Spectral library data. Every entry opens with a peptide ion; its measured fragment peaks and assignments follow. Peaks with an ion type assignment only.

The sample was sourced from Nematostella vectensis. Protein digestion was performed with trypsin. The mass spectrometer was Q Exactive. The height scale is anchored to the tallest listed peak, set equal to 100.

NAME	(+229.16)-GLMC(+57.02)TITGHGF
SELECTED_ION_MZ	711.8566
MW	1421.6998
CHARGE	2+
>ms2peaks
110.071:100 [H immonium]
120.081:6 [F immonium]
133.043:5 [C(cam) immonium]
167.092:14 [internal-GH-CO]
195.087:20 [internal-GH]
230.169:21 [tag ion]
252.108:3 [internal-GHG]
287.190:4 [b1]
296.134:5 [internal-TGH]
353.155:3 [internal-TGHG]
360.165:12 [y3]
372.279:3 [a2]
400.274:7 [b2]
417.186:4 [y4]
500.225:2 [y5-H2O]
518.233:4 [y5]
531.314:9 [b3]
600.804:3 [b9²⁺]
629.315:5 [b10²⁺]
663.348:4 [a4]
691.344:11 [b4]
764.396:8 [a5]
774.380:6 [b5-H2O]
792.391:28 [b5]
877.480:8 [a6]
887.462:3 [b6-H2O]
905.475:15 [b6]
978.526:3 [a7]
988.510:3 [b7-H2O]
1006.523:15 [b7]
1045.533:7 [b8-H2O]
1063.543:21 [b8]
Match confidence: confident